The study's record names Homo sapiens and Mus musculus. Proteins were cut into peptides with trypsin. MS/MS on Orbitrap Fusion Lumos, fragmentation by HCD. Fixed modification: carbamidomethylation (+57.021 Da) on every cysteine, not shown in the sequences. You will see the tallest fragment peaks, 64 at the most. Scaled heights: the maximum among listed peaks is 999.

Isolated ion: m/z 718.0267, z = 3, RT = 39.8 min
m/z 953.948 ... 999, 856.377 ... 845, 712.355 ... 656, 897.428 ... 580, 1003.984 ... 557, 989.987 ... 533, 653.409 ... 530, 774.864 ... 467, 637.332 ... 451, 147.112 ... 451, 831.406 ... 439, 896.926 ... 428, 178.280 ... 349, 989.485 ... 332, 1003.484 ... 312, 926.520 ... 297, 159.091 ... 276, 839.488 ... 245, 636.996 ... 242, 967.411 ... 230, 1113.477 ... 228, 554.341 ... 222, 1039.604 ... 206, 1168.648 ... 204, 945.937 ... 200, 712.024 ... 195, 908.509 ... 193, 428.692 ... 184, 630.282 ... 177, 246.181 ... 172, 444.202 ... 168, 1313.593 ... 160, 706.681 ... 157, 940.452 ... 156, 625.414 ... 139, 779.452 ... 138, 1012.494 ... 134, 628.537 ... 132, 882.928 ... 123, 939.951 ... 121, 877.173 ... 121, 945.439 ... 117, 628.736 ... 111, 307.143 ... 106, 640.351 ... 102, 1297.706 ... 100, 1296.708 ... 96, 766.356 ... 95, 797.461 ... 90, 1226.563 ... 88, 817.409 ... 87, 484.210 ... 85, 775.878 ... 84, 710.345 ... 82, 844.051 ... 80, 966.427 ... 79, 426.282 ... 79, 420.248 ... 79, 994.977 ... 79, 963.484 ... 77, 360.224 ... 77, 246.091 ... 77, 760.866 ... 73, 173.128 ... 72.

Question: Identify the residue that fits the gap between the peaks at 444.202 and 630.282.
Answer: The gap amounts to 186.080; the matching residue is tryptophan (W) at residue mass 186.079.

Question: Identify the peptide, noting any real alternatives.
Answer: RGLVQVWSLEQPEWHCK
Estimated confidence: probable, 90%

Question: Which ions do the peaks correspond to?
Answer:
ion	m/z
y1	147.112
W immonium	159.091
y2	307.143
b7++	420.248
b4	426.282
y6++	428.692
y3	444.202
y7-NH3++	484.210
b5	554.341
a6	625.414
y4	630.282
b6	653.409
precursor-H2O+++	712.024
precursor-NH3+++	712.355
b7	839.488
y6	856.377
b8-H2O	908.509
b8	926.520
y7-H2O	966.427
y7-NH3	967.411
y16-H2O++	989.485
y16-H2O++ iso1	989.987
b16-NH3++	994.977
b16++	1003.484
b16++ iso1	1003.984
b9	1039.604
y8	1113.477
b10	1168.648
y9	1226.563
b11	1296.708
b11 iso1	1297.706
y10	1313.593

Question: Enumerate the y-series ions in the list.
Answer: y1, y2, y3, y4, y6, y8, y9 and y10.

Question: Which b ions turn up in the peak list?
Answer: b4, b5, b6, b7, b8, b9, b10, b11 and b16.

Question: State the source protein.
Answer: WD repeat-containing protein WRAP73 (WRAP73, Q9P2S5, Homo sapiens), residues 70 to 86 (not unique: other genes encoding it, 1).

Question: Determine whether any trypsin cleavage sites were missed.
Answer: 1, on the C-terminal side of R1.